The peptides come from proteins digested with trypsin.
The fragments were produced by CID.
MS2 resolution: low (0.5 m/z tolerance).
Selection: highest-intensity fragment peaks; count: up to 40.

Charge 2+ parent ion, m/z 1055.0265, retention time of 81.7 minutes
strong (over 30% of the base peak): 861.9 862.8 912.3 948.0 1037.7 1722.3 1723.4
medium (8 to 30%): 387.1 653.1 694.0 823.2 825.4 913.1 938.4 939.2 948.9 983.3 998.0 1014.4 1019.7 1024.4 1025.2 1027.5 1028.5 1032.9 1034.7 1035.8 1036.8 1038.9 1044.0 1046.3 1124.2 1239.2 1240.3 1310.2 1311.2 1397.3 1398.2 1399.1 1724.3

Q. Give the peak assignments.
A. y15^2 at 861.9, y17^2 at 948.0, y16^2 at 912.3, y15 M+1 at 1723.4, y15 at 1722.3, y12 at 1397.3, y12 M+1 at 1398.2, y5 at 653.1, y11 at 1310.2, y10 at 1239.2, y10 M+1 at 1240.3, y7 at 823.2, y9 at 1124.2, y11 M+1 at 1311.2, b7-H2O at 694.0, b4 at 387.1

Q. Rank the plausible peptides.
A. TIATPDLSADWDGIYETLK
Est. probability: 0.99

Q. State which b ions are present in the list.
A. b4.

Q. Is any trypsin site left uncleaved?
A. Missed sites: 0.

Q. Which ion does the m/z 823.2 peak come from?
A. m/z 823.2 corresponds to y7, i.e. the last 7 residues (GIYETLK), charge 1+.

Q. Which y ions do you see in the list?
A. y5, y7, y9, y10, y11, y12, y15, y16 and y17.